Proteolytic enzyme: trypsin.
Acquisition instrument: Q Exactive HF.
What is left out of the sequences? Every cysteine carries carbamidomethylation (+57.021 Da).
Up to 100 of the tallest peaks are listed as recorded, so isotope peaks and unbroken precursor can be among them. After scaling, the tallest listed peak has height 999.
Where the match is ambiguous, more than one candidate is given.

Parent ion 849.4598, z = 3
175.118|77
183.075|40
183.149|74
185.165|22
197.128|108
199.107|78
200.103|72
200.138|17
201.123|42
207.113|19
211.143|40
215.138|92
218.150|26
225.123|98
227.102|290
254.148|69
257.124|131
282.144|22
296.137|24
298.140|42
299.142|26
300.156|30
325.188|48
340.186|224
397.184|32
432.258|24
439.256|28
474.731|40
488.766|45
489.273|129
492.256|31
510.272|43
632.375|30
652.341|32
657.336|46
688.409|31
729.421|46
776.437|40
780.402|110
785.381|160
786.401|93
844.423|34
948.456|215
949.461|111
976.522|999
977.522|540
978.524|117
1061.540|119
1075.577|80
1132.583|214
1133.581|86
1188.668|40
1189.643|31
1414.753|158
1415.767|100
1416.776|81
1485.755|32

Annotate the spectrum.
  175.118 y1
  197.128 internal-VP
  199.107 internal-PE-CO
  201.123 internal-LS
  215.138 internal-TL
  227.102 internal-PE
  296.137 b3
  298.140 internal-APE
  325.188 internal-PVQ
  340.186 internal-PEL
  397.184 b4
  432.258 y4
  439.256 internal-PELV
  474.731 b8^2
  488.766 y9^2
  489.273 y5
  492.256 b5-H2O
  510.272 b5
  652.341 y6
  657.336 b6
  780.402 y7
  785.381 b7
  948.456 b8
  949.461 b8 M+1
  976.522 y9
  977.522 y9 M+1
  978.524 y9 M+2
  1061.540 b9
  1075.577 y10
  1132.583 b10
  1133.581 b10 M+1
  1188.668 y11
  1414.753 y13
  1415.767 y13 M+1
  1416.776 y13 M+2

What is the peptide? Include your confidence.
SAHTLFQYIAPELVPVQYGGLSR
Certainty: confident, 99%
Runners-up: n/a

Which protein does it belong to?
CRAL-TRIO domain-containing protein (LOC100806382, I1KWA0), residues 439 to 461.

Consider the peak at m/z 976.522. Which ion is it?
m/z 976.522 = y9; the last 9 residues (PVQYGGLSR), charge 1+.

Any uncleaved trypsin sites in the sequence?
None present.